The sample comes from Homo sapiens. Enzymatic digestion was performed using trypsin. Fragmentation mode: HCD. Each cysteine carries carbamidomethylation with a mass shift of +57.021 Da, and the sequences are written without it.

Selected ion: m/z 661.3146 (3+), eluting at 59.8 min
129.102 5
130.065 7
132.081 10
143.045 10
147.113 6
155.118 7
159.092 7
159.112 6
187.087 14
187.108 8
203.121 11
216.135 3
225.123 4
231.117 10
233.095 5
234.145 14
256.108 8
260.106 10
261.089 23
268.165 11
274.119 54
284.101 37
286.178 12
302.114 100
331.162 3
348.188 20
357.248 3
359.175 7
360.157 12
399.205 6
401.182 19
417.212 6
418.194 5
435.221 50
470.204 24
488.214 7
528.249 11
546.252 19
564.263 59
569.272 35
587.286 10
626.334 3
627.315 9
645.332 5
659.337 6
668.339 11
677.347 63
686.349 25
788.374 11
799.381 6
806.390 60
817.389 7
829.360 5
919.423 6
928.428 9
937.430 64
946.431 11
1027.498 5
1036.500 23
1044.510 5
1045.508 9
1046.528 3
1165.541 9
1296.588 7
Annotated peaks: 302.114 -> b2, 937.430 -> y8, 677.347 -> y6, 806.390 -> y7, 564.263 -> y5, 274.119 -> a2, 435.221 -> y4, 284.101 -> b2-H2O, 569.272 -> b5-H2O, 686.349 -> b6, 470.204 -> b4-H2O, 261.089 -> internal MQ[Deamidated], 1036.500 -> y9, 348.188 -> y3, 401.182 -> b3, 546.252 -> y5-H2O, 234.145 -> y2, 286.178 -> internal VSV, 360.157 -> internal VMQ[Deamidated], 268.165 -> internal VSV-H2O, 668.339 -> b6-H2O, 946.431 -> b8, 203.121 -> internal VM-CO, 788.374 -> y7-H2O, 231.117 -> internal VM, 587.286 -> b5, 928.428 -> b8-H2O, 1165.541 -> y10, 1045.508 -> b9, 187.108 -> internal VS, 159.092 -> Imm-W, 1296.588 -> y11, 817.389 -> b7, 488.214 -> b4, 147.113 -> y1, 417.212 -> y4-H2O, 159.112 -> internal VS-CO, 919.423 -> y8-H2O, 799.381 -> b7-H2O, 659.337 -> y6-H2O, 233.095 -> internal MQ[Deamidated]-CO, 418.194 -> y4-NH3, 1027.498 -> b9-H2O, 129.102 -> y1-H2O, 331.162 -> y3-NH3, 216.135 -> y2-H2O
Interpretation: DWVSVVMQ[Deamidated]VMELESNSK [confident]
Modifications: deamidation on Q8
Chemical formula: C85H136N20O30S2
Error: +2.4 ppm
Intensity explained: 88%
Cleavages seen: 15 of 16
Source protein: Angiopoietin-related protein 7 (ANGPTL7, O43827)
Residues: 73-89
Taxon: Homo sapiens